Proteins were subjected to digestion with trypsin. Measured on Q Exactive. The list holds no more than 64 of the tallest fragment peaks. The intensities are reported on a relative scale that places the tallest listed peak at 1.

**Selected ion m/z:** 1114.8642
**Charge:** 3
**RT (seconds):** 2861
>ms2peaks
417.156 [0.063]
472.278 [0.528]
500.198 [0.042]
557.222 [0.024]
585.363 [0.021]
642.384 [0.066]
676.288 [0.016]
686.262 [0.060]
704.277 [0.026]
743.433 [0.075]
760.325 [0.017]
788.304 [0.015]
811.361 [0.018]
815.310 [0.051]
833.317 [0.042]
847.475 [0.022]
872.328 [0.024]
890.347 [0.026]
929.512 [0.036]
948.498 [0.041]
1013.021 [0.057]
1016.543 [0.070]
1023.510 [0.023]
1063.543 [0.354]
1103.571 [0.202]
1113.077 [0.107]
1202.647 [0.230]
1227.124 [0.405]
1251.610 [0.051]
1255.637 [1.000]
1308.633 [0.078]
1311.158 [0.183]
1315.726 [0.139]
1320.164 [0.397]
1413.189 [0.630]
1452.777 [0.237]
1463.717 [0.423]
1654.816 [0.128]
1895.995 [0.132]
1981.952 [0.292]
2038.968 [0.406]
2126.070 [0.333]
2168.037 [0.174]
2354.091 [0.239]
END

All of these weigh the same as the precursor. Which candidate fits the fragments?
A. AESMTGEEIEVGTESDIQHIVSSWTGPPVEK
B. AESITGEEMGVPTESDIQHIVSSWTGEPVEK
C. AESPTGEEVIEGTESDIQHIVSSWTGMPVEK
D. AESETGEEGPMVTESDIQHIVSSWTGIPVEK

AESETGEEGPMVTESDIQHIVSSWTGIPVEK, choice D.

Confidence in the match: 99%
Matched peaks: 472.278 y4, 585.363 y5, 642.384 y6, 743.433 y7, 929.512 y8, 1016.543 y9, 1103.571 y10, 1202.647 y11, 1315.726 y12, 1452.777 y13, 847.475 y15 2+, 1895.995 y17, 948.498 y17 2+, 1013.021 y18 2+, 2126.070 y19, 1063.543 y19 2+, 1113.077 y20 2+, 1227.124 y22 2+, 1255.637 y23 2+, 1320.164 y24 2+, 1413.189 y26 2+, 1463.717 y27 2+, 704.277 b7, 833.317 b8, 890.347 b9, 1311.158 y24-H2O 2+, 500.198 b5-H2O, 557.222 b6-H2O, 686.262 b7-H2O, 815.310 b8-H2O, 872.328 b9-H2O